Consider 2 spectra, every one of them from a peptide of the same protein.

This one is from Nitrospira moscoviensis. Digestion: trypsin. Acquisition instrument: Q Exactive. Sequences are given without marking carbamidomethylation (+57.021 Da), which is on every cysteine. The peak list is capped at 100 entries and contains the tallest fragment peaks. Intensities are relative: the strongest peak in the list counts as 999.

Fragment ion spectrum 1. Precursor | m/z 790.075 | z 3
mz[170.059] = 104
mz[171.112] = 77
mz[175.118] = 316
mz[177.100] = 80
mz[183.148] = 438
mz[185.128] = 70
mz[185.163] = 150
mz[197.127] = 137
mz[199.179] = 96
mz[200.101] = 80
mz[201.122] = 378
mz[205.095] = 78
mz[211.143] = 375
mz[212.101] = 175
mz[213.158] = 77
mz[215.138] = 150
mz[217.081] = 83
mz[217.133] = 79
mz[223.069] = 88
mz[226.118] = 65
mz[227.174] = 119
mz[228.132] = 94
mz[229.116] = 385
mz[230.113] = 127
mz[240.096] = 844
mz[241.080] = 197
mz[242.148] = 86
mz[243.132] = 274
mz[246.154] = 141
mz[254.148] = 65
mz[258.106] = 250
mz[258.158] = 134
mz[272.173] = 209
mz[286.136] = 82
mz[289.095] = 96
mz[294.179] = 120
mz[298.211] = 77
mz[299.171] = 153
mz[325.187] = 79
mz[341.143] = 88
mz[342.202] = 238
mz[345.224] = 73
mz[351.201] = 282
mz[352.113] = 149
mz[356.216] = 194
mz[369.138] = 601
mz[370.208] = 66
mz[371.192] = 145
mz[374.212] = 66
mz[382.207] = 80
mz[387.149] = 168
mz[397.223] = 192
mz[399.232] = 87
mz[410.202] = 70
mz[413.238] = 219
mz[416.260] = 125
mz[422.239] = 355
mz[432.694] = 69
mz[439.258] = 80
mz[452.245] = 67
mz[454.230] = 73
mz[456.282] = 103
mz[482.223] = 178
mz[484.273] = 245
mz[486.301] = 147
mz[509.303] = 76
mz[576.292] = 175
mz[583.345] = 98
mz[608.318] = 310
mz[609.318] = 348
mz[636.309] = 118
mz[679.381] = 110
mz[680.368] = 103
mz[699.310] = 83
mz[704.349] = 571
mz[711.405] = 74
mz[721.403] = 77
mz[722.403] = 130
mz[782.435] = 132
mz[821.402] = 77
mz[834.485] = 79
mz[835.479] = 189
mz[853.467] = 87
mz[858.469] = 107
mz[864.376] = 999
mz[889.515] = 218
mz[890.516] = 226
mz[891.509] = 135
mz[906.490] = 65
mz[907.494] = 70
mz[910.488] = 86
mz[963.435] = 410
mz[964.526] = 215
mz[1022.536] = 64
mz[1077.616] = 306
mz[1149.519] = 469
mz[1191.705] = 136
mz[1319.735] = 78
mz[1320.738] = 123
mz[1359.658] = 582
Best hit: DLLAAVQAAGVPIWVCGACAVAR
Confidence: 0.99
Lower-ranked matches: nothing close
Peak annotations: y1+ 175.118; int(AAG) 200.101; a2+ 201.122; int(AGV) 228.132; b2+ 229.116; int(AAV) 242.148; y2+ 246.154; int(GVP) 254.148; int(CGA) 289.095; int(LLA) 298.211; int(AVQ) 299.171; int(AGVP) 325.187; b3+ 342.202; y3+ 345.224; int(AAVQ) 370.208; int(PIW) 397.223; y4-NH3+ 399.232; b4+ 413.238; y4+ 416.260; y8++ 432.694; a5+ 456.282; y9++ 482.223; b5+ 484.273; y5+ 576.292; b6+ 583.345; y7+ 704.349; b7+ 711.405; b8+ 782.435; b9-H2O+ 835.479; b9+ 853.467; y8+ 864.376; b10+ 910.488; y9+ 963.435; y10+ 1149.519; y12+ 1359.658

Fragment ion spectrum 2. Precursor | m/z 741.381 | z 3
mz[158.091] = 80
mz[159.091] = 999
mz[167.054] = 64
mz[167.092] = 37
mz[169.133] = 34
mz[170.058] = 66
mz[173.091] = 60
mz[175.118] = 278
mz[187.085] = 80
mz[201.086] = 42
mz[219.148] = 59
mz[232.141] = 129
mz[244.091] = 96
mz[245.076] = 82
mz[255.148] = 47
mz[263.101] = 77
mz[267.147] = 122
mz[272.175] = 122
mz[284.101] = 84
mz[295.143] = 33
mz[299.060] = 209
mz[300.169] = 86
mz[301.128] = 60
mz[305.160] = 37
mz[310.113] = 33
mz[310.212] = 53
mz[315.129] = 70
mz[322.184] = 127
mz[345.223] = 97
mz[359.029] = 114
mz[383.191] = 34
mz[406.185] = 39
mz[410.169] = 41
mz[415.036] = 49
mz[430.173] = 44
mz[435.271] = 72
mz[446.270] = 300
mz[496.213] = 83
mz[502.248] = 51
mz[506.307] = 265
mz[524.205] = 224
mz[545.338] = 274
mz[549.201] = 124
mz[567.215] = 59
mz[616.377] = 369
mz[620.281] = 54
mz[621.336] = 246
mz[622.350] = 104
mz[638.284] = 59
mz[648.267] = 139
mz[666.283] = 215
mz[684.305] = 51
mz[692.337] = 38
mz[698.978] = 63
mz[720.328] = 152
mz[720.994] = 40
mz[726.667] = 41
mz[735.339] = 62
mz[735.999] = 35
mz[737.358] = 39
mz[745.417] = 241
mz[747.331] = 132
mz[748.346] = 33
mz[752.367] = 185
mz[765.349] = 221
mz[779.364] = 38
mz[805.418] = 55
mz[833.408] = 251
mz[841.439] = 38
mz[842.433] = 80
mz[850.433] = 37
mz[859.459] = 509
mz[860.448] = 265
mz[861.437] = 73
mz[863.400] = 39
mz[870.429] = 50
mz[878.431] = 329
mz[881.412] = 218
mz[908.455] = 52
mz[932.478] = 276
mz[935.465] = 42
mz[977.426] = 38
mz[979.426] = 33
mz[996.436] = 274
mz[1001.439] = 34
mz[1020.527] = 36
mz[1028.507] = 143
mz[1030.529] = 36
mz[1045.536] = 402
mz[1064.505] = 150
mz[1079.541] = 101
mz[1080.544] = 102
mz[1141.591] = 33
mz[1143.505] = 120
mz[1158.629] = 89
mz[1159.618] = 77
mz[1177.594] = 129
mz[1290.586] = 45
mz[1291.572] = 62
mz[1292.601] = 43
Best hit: EQGHDVVLWLWNEAVTLGR
Confidence: 0.99
Lower-ranked matches: nothing close
Peak annotations: y1-NH3+ 158.091; imm. W 159.091; int(EA-CO) 173.091; y1+ 175.118; int(EA) 201.086; y2+ 232.141; int(NE) 244.091; int(LW-CO) 272.175; int(LW) 300.169; int(WN) 301.128; int(GHD) 310.113; b3+ 315.129; y3+ 345.223; int(WNE) 430.173; y4+ 446.270; y5+ 545.338; b5-H2O+ 549.201; b5+ 567.215; y6+ 616.377; a6+ 638.284; b6-H2O+ 648.267; b6+ 666.283; a7+ 737.358; y7+ 745.417; b7-H2O+ 747.331; b7+ 765.349; y8-NH3+ 842.433; a8+ 850.433; y8+ 859.459; b8+ 878.431; y9-NH3+ 1028.507; y9+ 1045.536; b9+ 1064.505; y10-NH3+ 1141.591; y10+ 1158.629; b10+ 1177.594

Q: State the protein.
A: Uncharacterized protein (NITMOv2_3952, A0A0K2GI95).

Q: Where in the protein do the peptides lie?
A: EQGHDVVLWLWNEAVTLGR (30-48), DLLAAVQAAGVPIWVCGACAVAR (65-87).

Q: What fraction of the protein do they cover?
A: Together they cover 42 out of 119 residues (35%).